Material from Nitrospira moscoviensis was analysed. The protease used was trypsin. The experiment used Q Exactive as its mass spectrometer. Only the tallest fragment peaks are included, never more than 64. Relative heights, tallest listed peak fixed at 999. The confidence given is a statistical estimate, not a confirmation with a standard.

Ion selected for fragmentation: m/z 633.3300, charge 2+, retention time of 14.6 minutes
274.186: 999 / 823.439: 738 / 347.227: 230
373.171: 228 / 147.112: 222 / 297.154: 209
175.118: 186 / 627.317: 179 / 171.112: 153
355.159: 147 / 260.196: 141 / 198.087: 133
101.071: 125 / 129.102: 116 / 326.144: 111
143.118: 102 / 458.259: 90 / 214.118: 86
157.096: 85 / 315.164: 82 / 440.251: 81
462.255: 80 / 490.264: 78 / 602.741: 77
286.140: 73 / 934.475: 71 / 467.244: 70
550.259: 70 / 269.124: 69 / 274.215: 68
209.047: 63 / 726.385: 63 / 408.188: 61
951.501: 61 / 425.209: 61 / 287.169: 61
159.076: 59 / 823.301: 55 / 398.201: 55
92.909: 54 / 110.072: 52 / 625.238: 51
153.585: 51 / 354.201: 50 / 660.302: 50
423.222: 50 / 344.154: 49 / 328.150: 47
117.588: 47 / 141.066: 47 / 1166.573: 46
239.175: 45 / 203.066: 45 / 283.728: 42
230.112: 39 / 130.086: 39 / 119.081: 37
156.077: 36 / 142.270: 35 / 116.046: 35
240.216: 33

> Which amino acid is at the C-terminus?
Arginine [R].

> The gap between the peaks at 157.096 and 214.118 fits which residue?
Gap of 57.022 observed, consistent with residue mass 57.021 for glycine (G).

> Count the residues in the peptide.
A total of 12 residues.

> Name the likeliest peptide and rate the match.
VGGTQPVHTDVR
Certainty: almost certain

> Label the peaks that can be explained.
101.071 -> Imm-Q, 110.072 -> Imm-H, 129.102 -> a2, 141.066 -> int(GT-H2O), 157.096 -> b2, 159.076 -> int(GT), 175.118 -> y1, 214.118 -> b3, 230.112 -> int(TQ), 274.186 -> y2, 287.169 -> a4, 297.154 -> b4-H2O, 315.164 -> b4, 344.154 -> int(GGTQ), 425.209 -> b5-H2O, 467.244 -> y8-H2O(2+), 490.264 -> y4, 550.259 -> int(PVHTD), 627.317 -> y5, 726.385 -> y6, 823.439 -> y7, 934.475 -> y8-NH3, 951.501 -> y8

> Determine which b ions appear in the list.
b2, b3 and b4.

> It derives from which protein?
Sigma-54 dependent transcriptional regulator (NITMOv2_2895, A0A0K2GEB8), residues 278 to 289.

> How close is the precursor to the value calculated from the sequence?
The theoretical m/z is 633.3335, which gives an error of -5.5 ppm.

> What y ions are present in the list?
y1, y2, y4, y5, y6, y7 and y8.